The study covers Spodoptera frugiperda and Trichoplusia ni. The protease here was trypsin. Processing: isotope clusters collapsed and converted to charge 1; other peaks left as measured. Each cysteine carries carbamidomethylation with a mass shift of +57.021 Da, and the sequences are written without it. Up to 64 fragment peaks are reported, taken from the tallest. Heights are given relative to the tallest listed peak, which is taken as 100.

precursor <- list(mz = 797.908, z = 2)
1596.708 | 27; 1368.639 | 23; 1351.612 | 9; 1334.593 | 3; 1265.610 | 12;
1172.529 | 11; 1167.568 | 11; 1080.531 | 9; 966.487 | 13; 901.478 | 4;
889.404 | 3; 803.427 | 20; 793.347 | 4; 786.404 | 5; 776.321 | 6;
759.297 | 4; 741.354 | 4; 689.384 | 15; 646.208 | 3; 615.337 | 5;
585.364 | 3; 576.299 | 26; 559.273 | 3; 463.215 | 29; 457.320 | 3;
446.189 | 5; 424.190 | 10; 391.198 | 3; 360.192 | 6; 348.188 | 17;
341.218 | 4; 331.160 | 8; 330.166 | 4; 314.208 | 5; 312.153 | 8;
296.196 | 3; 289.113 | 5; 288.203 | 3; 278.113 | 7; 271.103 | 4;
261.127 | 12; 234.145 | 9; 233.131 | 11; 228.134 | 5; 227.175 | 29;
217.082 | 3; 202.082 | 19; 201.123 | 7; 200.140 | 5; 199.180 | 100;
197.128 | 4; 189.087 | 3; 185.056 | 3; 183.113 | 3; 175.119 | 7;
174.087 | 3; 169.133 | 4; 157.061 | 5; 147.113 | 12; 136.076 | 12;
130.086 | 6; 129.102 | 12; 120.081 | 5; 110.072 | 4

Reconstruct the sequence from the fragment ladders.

For precursor m/z 797.908 and charge 2+: neutral mass 1593.801 Da.

Stepping through the y ions from the C-terminus, beginning from water plus a proton (19.018):
y1 147.113: +128.095 = K
y2 234.145: +87.032 = S
y3 348.188: +114.043 = N
y4 463.215: +115.027 = D
y5 576.299: +113.084 = L/I
y6 689.384: +113.085 = L/I
y7 803.427: +114.043 = N
y8 966.487: +163.060 = Y
y9 1080.531: +114.044 = N
y10 1167.568: +87.037 = S
y12 1368.639: +201.071 = a gap that could be N + S
MH+ - last y ion: 226.17 = maybe L/I + L/I

b ions, from the N-terminus, starting at a proton (1.007):
b2 227.175: +226.168 = maybe L/I + L/I
b3 314.208: +87.033 = S

b 314.208 plus y 1167.568 differs from the neutral mass plus two protons by 114.04 = N

From these steps alone: <gap 226.168>SNSNYNLLDNSK. Any L could be I.

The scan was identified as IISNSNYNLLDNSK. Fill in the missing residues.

Gap 226.168 -> II (226.168)
The whole peptide comes to 1593.800 Da, against 1593.801 measured.

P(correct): 99%
Annotation: [(199.180, "a2"), (227.175, "b2"), (463.215, "y4"), (576.299, "y5"), (1368.639, "y12"), (803.427, "y7"), (202.082, "int. SN"), (348.188, "y3"), (689.384, "y6"), (966.487, "y8"), (147.113, "y1"), (136.076, "immonium Y"), (129.102, "y1-H2O"), (1167.568, "y10"), (234.145, "y2"), (1080.531, "y9"), (1351.612, "y12-NH3"), (331.160, "y3-NH3"), (278.113, "int. NY"), (201.123, "int. IS"), (130.086, "y1-NH3"), (200.140, "int. NL-CO"), (289.113, "int. SNS"), (228.134, "int. NL"), (314.208, "b3"), (786.404, "y7-NH3"), (446.189, "y4-NH3"), (341.218, "int. NLL"), (271.103, "int. SNS-H2O"), (889.404, "b8-NH3"), (559.273, "y5-NH3"), (391.198, "int. YNL"), (174.087, "int. SN-CO"), (296.196, "b3-H2O"), (183.113, "int. IS-H2O")]